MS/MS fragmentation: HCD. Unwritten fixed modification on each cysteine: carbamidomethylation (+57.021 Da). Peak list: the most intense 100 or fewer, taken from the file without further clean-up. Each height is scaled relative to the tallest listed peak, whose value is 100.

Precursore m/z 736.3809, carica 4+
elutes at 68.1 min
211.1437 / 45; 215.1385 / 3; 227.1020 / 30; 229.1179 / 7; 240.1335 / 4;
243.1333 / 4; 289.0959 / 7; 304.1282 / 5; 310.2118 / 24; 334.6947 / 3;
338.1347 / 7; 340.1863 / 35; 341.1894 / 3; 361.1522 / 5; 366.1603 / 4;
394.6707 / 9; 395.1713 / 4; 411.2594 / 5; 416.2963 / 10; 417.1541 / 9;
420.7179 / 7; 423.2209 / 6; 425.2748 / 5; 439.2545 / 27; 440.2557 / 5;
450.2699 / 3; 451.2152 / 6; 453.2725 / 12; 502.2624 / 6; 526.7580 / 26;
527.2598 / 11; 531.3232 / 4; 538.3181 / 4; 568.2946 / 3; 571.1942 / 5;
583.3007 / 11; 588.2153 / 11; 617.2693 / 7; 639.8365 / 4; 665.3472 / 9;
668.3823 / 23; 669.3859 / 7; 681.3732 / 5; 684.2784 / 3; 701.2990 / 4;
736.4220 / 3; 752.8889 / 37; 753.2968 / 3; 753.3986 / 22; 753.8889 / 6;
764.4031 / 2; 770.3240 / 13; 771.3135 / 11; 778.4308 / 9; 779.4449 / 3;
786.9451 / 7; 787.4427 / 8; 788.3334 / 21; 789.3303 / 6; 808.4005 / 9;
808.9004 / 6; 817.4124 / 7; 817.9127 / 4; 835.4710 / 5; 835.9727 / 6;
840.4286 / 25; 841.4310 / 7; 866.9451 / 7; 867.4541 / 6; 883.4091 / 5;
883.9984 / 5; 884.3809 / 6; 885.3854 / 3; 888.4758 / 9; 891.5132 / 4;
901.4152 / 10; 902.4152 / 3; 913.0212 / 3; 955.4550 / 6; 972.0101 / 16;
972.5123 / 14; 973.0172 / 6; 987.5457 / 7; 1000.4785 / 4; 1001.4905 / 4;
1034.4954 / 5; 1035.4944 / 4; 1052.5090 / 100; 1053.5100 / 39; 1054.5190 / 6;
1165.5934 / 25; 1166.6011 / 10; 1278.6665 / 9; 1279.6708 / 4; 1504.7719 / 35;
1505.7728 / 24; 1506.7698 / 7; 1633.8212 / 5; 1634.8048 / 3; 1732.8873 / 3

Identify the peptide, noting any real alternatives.
1) SICQQNGIVPIVEPEILPDGDHDLKR (secure)

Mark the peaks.
- PI internal, 211.1437
- EI-CO internal, 215.1385
- EP internal, 227.1020
- VE internal, 229.1179
- EI internal, 243.1333
- CQ internal, 289.0959
- IVP internal, 310.2118
- y5++, 334.6947
- PEI internal, 340.1863
- PEI internal M+1, 341.1894
- b3, 361.1522
- y3, 416.2963
- CQQ internal, 417.1541
- y7++, 420.7179
- PIVE internal, 439.2545
- PIVE internal M+1, 440.2557
- PEIL internal, 453.2725
- y13+++, 502.2624
- y9++, 526.7580
- y9++ M+1, 527.2598
- y4, 531.3232
- y10++, 583.3007
- b5, 617.2693
- y11++, 639.8365
- PIVEPE internal, 665.3472
- y5, 668.3823
- y5 M+1, 669.3859
- y18+++, 681.3732
- y13++, 752.8889
- b7-H2O, 770.3240
- b7-NH3, 771.3135
- b7, 788.3334
- b7 M+1, 789.3303
- y14-H2O++, 808.4005
- y14-H2O++ M+1, 808.9004
- y14++, 817.4124
- y14++ M+1, 817.9127
- y7, 840.4286
- y7 M+1, 841.4310
- y15++, 866.9451
- y15++ M+1, 867.4541
- b8-H2O, 883.4091
- b8-NH3, 884.3809
- b8-NH3 M+1, 885.3854
- b8, 901.4152
- b8 M+1, 902.4152
- y8, 955.4550
- y17++, 972.0101
- y17++ M+1, 972.5123
- y17++ M+2, 973.0172
- b9, 1000.4785
- b9 M+1, 1001.4905
- y9-H2O, 1034.4954
- y9-H2O M+1, 1035.4944
- y9, 1052.5090
- y9 M+1, 1053.5100
- y9 M+2, 1054.5190
- y10, 1165.5934
- y10 M+1, 1166.6011
- y11, 1278.6665
- y11 M+1, 1279.6708
- y13, 1504.7719
- y13 M+1, 1505.7728
- y13 M+2, 1506.7698
- y14, 1633.8212
- y15, 1732.8873

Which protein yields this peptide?
Fructose-bisphosphate aldolase C (ALDOC, P09972), residues 176 to 201 (shared; other genes: 1).